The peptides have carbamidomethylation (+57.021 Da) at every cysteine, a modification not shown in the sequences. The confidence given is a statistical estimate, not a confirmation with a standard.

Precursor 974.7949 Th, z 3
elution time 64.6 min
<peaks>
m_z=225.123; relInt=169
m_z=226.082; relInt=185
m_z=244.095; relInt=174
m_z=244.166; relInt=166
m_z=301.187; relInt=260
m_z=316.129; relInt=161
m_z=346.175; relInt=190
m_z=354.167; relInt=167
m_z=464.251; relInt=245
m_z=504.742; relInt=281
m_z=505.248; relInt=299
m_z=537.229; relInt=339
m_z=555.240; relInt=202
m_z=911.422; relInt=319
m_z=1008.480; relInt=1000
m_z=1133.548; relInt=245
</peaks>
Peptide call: (-17.03)-QLENSLNEFGEKWELNPGDGAFYGPK
Confidence: high
Chemical formula: C133H188N32O43
Theoretical neutral mass: 2921.3508 Da
Precursor mass error: +4.1 ppm
Bond coverage: 8 of 25
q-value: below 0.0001
Peak annotations: 225.123 = b2, 226.082 = int EN-H2O, 244.095 = int EN, 244.166 = y2, 301.187 = y3, 316.129 = int WE, 354.167 = b3, 464.251 = y4, 504.742 = y10++, 537.229 = b5-H2O, 555.240 = b5, 911.422 = b8, 1008.480 = y10

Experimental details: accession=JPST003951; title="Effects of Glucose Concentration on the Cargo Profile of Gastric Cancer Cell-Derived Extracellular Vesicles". The sample was sourced from Mus musculus. Sample conditions: strain: GAN-KP gastric cancer cells; material: extracellular vesicles from conditioned medium. The peptides come from proteins digested with trypsin. Data were collected on Q Exactive.